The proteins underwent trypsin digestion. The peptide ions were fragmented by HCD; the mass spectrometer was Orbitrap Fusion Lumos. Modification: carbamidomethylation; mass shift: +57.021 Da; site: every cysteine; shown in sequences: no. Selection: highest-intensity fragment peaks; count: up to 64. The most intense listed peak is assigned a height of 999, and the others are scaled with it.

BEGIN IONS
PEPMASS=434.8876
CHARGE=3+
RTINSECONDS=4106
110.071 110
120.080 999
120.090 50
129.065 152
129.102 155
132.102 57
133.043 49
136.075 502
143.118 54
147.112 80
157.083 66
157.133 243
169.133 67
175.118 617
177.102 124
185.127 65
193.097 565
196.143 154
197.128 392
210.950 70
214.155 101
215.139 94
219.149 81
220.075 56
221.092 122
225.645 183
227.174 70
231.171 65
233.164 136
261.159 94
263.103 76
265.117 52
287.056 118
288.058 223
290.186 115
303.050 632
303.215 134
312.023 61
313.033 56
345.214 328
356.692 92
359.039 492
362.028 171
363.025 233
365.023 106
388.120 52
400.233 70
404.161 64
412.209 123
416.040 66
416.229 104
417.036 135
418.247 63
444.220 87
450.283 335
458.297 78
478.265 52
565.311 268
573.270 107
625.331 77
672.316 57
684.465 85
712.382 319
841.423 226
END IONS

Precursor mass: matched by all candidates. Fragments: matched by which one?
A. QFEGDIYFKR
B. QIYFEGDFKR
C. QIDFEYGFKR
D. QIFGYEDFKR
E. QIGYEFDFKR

Selected: E, QIGYEFDFKR.

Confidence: 0.99
Peak identities:
- 120.080: imm F
- 175.118: y(1)
- 136.075: imm Y
- 450.283: y(3)
- 712.382: y(5)
- 565.311: y(4)
- 841.423: y(6)
- 225.645: y(3)^2
- 303.215: y(2)
- 412.209: y(6)-18^2
- 573.270: b(5)-18
- 214.155: a(2)
- 356.692: y(5)^2
- 444.220: b(4)-18